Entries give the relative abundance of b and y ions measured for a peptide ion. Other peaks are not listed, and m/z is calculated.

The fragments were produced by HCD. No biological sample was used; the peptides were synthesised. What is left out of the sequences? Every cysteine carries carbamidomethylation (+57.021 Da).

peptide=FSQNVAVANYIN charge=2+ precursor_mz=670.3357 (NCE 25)
133.061	959	y1
235.108	60	b2
246.145	689	y2
363.166	60	b3
409.208	290	y3
477.209	170	b4
523.251	140	y4
576.278	779	b5
594.288	579	y5
647.315	410	b6
693.357	230	y6
746.383	639	b7
764.394	300	y7
817.420	240	b8
931.463	739	b9
1094.526	999	b10
1207.611	80	b11

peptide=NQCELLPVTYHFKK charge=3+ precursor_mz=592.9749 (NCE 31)
147.113	90	y1
243.109	210	b2
275.208	30	y2
280.171	20	y4^2
361.703	20	y5^2
412.227	80	y6^2
422.276	90	y3
510.287	699	y8^2
532.182	100	b4
559.335	110	y4
566.829	200	y9^2
623.371	110	y10^2
645.266	170	b5
687.893	130	y11^2
722.398	100	y5
758.350	90	b6
767.908	200	y12^2
823.446	410	y6
922.515	140	y7
1019.567	999	y8
1132.651	80	y9
1245.735	30	y10

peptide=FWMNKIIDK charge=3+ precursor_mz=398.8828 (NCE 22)
147.113	100	y1
244.658	50	y4^2
262.140	100	y2
334.155	210	b2
365.727	70	y6^2
375.224	200	y3
410.712	20	b6^2
431.247	999	y7^2
488.308	100	y4
524.286	889	y8^2
579.238	20	b4
616.403	50	y5
707.333	50	b5
730.446	110	y6
820.417	20	b6
861.486	30	y7

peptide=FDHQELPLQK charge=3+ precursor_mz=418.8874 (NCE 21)
147.113	30	y1
243.158	380	y4^2
264.614	10	b4^2
275.171	70	y2
299.700	20	y5^2
329.135	150	b5^2
385.677	140	b6^2
388.255	70	y3
400.162	30	b3
434.203	40	b7^2
485.308	999	y4
496.780	30	y8^2
528.220	30	b4
554.293	140	y9^2
598.392	30	y5
657.263	480	b5
770.347	130	b6

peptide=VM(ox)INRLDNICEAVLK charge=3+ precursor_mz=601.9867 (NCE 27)
147.113	64	y1
247.111	149	b2
260.197	64	y2
315.673	53	b5^2
359.265	11	y3
360.195	53	b3
416.733	32	y7^2
429.729	53	b7^2
430.302	32	y4
474.238	11	b4
486.750	106	b8^2
531.268	11	y9^2
543.292	21	b9^2
559.345	64	y5
665.861	11	y11^2
687.829	11	b11^2
719.376	319	y6
722.882	234	y12^2
743.423	32	b6
779.424	999	y13^2
832.460	53	y7
852.942	340	y14^2
858.450	32	b7
946.503	64	y8
972.493	117	b8
1061.530	32	y9
1085.577	32	b9

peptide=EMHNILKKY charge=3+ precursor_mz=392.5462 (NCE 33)
182.081	404	y1
276.181	42	y4^2
310.176	999	y2
398.149	106	b3
438.271	617	y3
458.274	298	y7^2
497.779	276	b8^2
512.192	191	b4
551.355	234	y4
625.276	64	b5
664.439	85	y5
778.482	85	y6

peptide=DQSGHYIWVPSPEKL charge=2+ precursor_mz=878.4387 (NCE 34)
132.102	50	y1
244.093	230	b2
260.197	879	y2
389.239	110	y3
486.292	999	y4
494.220	40	b8^2
525.205	669	b5
573.324	220	y5
670.377	899	y6
688.269	909	b6
756.896	40	y13^2
769.445	170	y7
801.353	809	b7
955.525	130	y8
987.432	460	b8
1068.609	90	y9
1086.500	470	b9
1231.672	90	y10

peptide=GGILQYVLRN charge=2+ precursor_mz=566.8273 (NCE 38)
115.050	20	b2
133.061	50	y1
228.134	999	b3
289.162	290	y2
341.218	150	b4
402.246	320	y3
469.277	20	b5
501.314	360	y4
664.378	869	y5
792.436	639	y6
905.520	290	y7

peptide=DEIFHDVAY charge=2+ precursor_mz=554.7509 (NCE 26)
182.081	999	y1
245.077	280	b2
253.118	300	y2
358.161	50	b3
379.161	40	b6^2
428.695	20	b7^2
432.716	20	y7^2
464.214	20	b8^2
604.273	30	y5
642.288	80	b5
751.341	130	y6
757.315	300	b6
856.384	639	b7
864.425	150	y7
927.421	939	b8

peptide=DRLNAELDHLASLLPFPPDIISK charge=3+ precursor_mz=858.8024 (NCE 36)
147.113	70	y1
234.145	120	y2
272.135	20	b2
347.229	50	y3
350.175	20	b6^2
385.219	50	b3
460.313	80	y4
464.230	20	b8^2
499.262	20	b4
532.760	999	b9^2
570.299	40	b5
589.302	370	b10^2
624.820	350	b11^2
668.336	270	b12^2
672.393	110	y6
699.342	130	b6
724.878	40	b13^2
769.445	819	y7
781.420	60	b14^2
812.426	120	b7
916.514	50	y8
927.453	779	b8
1013.567	190	y9
1064.512	120	b9
1126.651	40	y10
1397.804	10	y13
1448.749	10	b13
1510.888	20	y14
1561.833	20	b14